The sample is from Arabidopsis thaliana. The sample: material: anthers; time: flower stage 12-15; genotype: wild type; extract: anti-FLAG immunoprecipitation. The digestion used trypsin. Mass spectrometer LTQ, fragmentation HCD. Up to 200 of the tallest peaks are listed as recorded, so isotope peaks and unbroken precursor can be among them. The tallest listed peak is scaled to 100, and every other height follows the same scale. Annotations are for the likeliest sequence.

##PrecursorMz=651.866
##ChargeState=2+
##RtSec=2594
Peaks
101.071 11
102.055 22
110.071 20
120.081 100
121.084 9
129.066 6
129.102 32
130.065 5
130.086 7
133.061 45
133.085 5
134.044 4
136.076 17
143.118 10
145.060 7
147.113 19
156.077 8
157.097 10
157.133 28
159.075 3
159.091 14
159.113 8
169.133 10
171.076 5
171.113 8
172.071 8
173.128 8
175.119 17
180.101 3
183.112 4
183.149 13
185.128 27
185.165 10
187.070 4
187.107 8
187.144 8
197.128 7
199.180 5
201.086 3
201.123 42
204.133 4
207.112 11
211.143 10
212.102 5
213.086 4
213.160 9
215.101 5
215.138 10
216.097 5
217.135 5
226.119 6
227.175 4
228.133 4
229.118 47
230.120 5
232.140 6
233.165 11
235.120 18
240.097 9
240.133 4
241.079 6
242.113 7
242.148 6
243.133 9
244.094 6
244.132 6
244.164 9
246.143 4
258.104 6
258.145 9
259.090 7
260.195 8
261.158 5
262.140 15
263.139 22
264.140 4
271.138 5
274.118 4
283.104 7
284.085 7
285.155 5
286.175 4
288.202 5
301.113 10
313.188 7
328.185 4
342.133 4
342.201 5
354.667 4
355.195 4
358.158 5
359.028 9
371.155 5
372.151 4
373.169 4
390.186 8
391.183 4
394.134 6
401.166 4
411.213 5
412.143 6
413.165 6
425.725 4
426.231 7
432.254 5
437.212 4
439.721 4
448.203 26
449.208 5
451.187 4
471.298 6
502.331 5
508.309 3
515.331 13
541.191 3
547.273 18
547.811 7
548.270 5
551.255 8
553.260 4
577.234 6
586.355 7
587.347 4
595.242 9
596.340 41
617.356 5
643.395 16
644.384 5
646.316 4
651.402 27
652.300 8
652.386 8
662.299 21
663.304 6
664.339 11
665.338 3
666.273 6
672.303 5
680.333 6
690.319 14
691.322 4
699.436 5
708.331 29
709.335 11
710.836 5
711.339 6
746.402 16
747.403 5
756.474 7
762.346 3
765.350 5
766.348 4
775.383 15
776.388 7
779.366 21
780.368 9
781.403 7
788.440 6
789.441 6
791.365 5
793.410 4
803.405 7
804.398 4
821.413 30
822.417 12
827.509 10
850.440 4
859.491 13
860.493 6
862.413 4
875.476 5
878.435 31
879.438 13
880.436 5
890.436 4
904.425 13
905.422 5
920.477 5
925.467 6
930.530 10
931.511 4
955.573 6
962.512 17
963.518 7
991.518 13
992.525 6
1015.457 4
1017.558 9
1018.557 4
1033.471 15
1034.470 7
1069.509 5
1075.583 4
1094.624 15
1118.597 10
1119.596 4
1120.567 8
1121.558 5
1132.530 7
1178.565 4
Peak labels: y1 = 175.119; y2 = 288.202; y4 = 502.331; y5 = 617.356; y6 = 746.402; y7 = 859.491; y8 = 930.530; y9 = 1017.558; y10 = 1118.597; b2 = 185.128; b3 = 286.175; b4-H2O = 355.195; b5-H2O = 426.231; a2 = 157.133; E immonium = 102.055; y6 M+1 = 747.403; y7 M+1 = 860.493; y9 M+1 = 1018.557; y10 M+1 = 1119.596
Peptide: ALTSAIEDTIIR (0.85)
Modified residues: none | Formula: C56H99N15O20 | Calculated monoisotopic mass: 1301.7191 Da | Share of listed intensity explained: 11% | Bonds covered: 9 of 11 | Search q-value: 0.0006 | Cleavage: one end was not made by the enzyme